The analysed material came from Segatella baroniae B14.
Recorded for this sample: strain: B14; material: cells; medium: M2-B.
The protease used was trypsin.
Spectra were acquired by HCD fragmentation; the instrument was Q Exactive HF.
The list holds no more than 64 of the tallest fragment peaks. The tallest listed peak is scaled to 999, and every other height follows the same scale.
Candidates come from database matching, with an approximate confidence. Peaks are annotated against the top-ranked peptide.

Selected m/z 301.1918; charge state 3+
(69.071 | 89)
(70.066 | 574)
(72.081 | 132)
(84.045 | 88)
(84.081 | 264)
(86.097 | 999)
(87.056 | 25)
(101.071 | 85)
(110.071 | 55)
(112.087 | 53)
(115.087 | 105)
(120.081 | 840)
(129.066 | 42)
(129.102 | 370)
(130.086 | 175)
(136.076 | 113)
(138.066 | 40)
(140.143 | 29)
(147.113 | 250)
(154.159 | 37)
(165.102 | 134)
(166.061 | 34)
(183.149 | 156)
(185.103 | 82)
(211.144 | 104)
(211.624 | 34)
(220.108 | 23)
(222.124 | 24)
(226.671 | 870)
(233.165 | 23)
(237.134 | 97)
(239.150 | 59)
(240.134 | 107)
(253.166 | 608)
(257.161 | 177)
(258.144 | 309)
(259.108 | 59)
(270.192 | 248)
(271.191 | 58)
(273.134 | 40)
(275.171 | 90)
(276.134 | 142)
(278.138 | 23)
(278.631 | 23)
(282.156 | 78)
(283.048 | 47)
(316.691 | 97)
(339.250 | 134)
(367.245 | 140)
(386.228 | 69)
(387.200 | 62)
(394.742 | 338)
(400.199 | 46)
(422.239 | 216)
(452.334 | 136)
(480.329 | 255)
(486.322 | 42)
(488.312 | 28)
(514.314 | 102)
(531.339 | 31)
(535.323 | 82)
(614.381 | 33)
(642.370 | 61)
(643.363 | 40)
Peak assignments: y1 (147.113) | y2 (275.171) | y3 (422.239) | y3(2+) (211.624) | y4 (535.323) | y5(2+) (316.691) | y6(2+) (394.742) | b2 (270.192) | b3 (367.245) | b4 (480.329) | y1-H2O (129.102) | y1-NH3 (130.086) | y2-H2O (257.161) | y2-NH3 (258.144) | y6-NH3(2+) (386.228) | b2-NH3 (253.166) | a3 (339.250) | a4 (452.334) | internal-PL-CO (183.149) | internal-PL (211.144) | internal-FQ (276.134) | internal-RPLF (514.314) | imm. P (70.066) | imm. Q-NH3 (84.045) | imm. K-NH3 (84.081) | imm. L/I (86.097) | imm. Q (101.071) | imm. R-NH3 (112.087) | imm. F (120.081)
Proposed sequence: IRPLFQK
Probability: 99%
Lower-ranked matches: none in contention
Chemical formula: C43H72N12O9 | Monoisotopic mass: 900.5545 Da | Error: -1.1 ppm | Intensity explained: 72% | Bond coverage: 6 of 6 | Protein match: YARHG domain-containing protein (PBR_0857, D8E0N2) | Neutral mass: 900.554 Da | Residues the ladder does not order: none